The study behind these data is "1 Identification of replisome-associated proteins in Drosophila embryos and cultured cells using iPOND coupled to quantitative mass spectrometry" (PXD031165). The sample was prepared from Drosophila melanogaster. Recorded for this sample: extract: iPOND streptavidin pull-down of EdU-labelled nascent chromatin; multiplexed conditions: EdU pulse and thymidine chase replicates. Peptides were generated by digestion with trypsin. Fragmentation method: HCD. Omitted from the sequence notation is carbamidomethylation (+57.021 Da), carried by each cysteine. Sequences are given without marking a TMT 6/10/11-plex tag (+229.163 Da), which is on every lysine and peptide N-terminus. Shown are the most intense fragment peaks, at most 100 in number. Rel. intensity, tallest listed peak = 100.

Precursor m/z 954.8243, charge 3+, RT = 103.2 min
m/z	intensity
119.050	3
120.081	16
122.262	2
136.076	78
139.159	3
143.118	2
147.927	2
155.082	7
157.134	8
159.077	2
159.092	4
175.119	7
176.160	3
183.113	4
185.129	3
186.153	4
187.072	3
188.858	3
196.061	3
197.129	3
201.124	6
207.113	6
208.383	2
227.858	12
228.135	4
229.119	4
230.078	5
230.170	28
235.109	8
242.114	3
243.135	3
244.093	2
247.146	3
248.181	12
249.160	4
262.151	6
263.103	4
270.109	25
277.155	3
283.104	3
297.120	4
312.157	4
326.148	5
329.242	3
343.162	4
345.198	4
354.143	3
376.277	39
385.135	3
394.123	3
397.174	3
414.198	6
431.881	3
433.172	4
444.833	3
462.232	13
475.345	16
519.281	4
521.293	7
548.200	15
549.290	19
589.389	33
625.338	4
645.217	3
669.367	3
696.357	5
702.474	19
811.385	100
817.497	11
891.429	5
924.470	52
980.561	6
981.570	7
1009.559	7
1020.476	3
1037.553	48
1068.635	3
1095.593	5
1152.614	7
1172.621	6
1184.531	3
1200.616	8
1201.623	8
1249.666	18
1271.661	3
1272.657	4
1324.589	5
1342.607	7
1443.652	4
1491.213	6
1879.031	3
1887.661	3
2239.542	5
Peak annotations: 376.277 y1 | 475.345 y2 | 589.389 y3 | 702.474 y4 | 817.497 y5 | 980.561 y6 | 1095.593 y7 | 1152.614 y8 | 1249.666 y9 | 625.338 y9++ | 345.198 b1 | 549.290 b3 | 696.357 b4 | 811.385 b5 | 924.470 b6 | 1037.553 b7 | 1200.616 b8 | 1271.661 b9 | 521.293 a3 | 1009.559 a7 | 1172.621 a8 | 155.082 internal-PG | 157.134 internal-AL-CO | 185.129 internal-AL | 201.124 internal-DI-CO | 207.113 internal-YA-CO | 228.135 internal-LN | 229.119 internal-DI | 230.078 internal-ND | 235.109 internal-YA | 249.160 internal-LY-CO | 263.103 internal-FD | 270.109 internal-DPG | 277.155 internal-LY | 343.162 internal-LND | 385.135 internal-DPGD | 394.123 internal-DYD | 414.198 internal-ALND | 433.172 internal-PGDY | 548.200 internal-PGDYD | 120.081 imm(F) | 136.076 imm(Y) | 230.170 cleaved tag | 1201.623 b8 M+1 | 1272.657 b9 M+1
Shortlist:
1. DGFFDILYALNDPGDYDINVK (0.99)
Calculated mass: 2861.4529 Da
Precursor error: -0.6 ppm
Backbone bonds with an ion: 17 of 20
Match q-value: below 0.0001
Species: Drosophila melanogaster
Neutral mass: 2861.451 Da